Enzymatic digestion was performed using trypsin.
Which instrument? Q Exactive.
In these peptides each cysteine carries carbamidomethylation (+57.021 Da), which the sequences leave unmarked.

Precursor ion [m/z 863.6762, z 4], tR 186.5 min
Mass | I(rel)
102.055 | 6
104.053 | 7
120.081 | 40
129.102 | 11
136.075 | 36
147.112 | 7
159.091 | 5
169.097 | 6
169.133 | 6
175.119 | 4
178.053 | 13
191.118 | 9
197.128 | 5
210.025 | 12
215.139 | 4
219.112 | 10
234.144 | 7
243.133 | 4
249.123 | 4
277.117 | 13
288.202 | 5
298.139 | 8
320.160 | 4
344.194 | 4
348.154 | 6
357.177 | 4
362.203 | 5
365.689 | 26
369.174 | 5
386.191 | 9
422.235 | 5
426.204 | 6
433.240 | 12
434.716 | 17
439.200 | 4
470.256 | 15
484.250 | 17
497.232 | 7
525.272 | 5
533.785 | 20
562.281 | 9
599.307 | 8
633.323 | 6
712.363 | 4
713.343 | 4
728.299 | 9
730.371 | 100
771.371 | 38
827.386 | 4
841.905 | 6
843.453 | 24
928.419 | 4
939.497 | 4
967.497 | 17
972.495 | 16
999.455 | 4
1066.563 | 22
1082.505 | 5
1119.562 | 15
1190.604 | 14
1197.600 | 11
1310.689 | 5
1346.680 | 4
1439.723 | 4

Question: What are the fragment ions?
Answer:
ion	m/z
y1 +K	147.112
y2 +S	234.144
y3 +Q	362.203
y4 +A	433.240
y5 +E	562.281
y6 +A	633.323
y7 +P	730.371
y7++	365.689
y8 +L	843.453
y8++	422.235
y9 +E	972.495
y10 +F	1119.562
y11 +A	1190.604
y13 +GV	1346.680
b7	771.371
b7++	386.191
b8++ +P	434.716
b9 +V	967.497
b9++	484.250
b10 +V	1066.563
b10++	533.785
b11 +M	1197.600
b11++	599.307
b12 +L	1310.689
b13 +E	1439.723
b15++ +NE	841.905
y1-H2O	129.102
y3-H2O	344.194
y7-H2O	712.363
y7-NH3	713.343
y7-NH3++	357.177
b5-H2O	525.272
b6-H2O++	320.160
b8-NH3++	426.204
a9	939.497
internal-PA	169.097
internal-PV-CO	169.133
internal-AF-CO	191.118
internal-PV	197.128
internal-LE-CO	215.139
internal-AF	219.112
internal-LE	243.133
internal-FE-CO	249.123
internal-FE	277.117
internal-PAE	298.139
internal-AFE	348.154
internal-PAEA	369.174
internal-PAEAQ	497.232
Imm-E	102.055
Imm-M	104.053
Imm-F	120.081
Imm-Y	136.075

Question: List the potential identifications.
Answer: SAIRDNNPVVMLENELM[Oxidation]YGVAFELPAEAQSK
How sure: 99%
Other contenders: none close

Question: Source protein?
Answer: Pyruvate dehydrogenase E1 component subunit beta, mitochondrial (Pdhb, Q9D051, Mus musculus), residues 189 to 219.

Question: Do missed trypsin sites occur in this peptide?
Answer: 1 altogether: after R4.

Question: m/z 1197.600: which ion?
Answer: m/z 1197.600 = b11; the first 11 residues (SAIRDNNPVVM), charge 1+.